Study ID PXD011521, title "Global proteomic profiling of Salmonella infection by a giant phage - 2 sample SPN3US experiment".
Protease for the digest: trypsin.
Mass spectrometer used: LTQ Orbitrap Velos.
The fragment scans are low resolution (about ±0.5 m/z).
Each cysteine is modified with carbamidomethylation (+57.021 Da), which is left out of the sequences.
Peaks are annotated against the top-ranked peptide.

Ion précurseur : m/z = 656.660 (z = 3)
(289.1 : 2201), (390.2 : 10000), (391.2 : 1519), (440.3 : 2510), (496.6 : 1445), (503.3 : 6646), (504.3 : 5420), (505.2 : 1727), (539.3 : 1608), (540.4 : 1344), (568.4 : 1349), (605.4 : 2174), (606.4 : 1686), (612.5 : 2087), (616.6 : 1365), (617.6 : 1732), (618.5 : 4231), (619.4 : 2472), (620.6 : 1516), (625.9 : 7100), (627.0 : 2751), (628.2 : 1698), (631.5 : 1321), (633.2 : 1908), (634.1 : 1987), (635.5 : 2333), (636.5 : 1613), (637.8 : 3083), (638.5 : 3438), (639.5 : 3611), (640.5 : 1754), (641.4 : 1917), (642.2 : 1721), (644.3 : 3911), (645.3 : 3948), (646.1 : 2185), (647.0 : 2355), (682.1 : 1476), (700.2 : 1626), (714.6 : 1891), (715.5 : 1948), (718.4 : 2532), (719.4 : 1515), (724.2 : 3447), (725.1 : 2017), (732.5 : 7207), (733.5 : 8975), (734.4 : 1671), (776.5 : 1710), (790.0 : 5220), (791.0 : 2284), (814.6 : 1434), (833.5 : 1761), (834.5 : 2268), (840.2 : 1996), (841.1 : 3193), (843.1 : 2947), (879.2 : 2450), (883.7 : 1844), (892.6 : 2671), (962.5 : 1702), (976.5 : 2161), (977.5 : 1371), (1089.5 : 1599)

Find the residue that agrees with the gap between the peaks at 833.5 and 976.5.
Delta = 143.0; match: glutamate (E) with methylation (residue mass 143.1).

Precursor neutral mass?
1966.958 Da [(m/z − 1.00728) × 3].

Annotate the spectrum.
390.2 y4, 733.5 b13²⁺, 732.5 y7, 625.9 y11²⁺, 503.3 y5, 790.0 b14²⁺, 843.1 y15²⁺, 892.6 y16²⁺, 718.4 b7, 440.3 y8²⁺, 289.1 y3, 605.4 b6, 976.5 b9, 833.5 b8, 1089.5 b10, 391.2 y4 13C, 719.4 b7 13C, 814.6 y14²⁺, 977.5 b9 13C, 568.4 y10²⁺

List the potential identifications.
LAVGYTLDE[+14.0157]LM[+15.9949]NDITGGR
Estimated confidence: fairly confident
Competing matches: none

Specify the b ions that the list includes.
b6, b7, b8, b9, b10, b13 and b14.

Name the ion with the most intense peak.
Ion: y4. m/z: 390.2. Corresponds to the last 4 residues (TGGR), charge 1+.